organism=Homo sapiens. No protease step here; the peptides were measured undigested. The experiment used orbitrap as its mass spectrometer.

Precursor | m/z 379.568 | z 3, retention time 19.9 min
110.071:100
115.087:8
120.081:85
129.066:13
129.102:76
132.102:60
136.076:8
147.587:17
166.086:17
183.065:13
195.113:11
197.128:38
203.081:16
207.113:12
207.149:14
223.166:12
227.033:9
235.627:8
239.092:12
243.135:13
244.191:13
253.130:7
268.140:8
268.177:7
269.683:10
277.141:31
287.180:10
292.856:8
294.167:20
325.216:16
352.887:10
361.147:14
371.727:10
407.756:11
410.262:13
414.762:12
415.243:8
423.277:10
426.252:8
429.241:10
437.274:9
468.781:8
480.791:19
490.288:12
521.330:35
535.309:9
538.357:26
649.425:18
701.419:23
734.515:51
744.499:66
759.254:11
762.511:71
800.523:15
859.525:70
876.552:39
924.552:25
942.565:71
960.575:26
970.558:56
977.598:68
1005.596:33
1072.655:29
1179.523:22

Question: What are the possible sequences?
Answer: HRVKKLNEI
Posterior probability: 0.99

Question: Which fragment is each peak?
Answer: 132.102 is y1+, 294.167 is b2+, 147.587 is b2++, 521.330 is b4+, 649.425 is b5+, 325.216 is b5++, 762.511 is b6+, 876.552 is b7+, 1005.596 is b8+, 243.135 is y2-H2O+, 277.141 is b2-NH3+, 744.499 is b6-H2O+, 859.525 is b7-NH3+, 734.515 is a6+, 977.598 is a8+, 110.071 is imm. H

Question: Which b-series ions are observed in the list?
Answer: b2, b4, b5, b6, b7 and b8.

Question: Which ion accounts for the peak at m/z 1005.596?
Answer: Ion b8+ is the peak at m/z 1005.596: the first 8 residues (HRVKKLNE), charge 1+.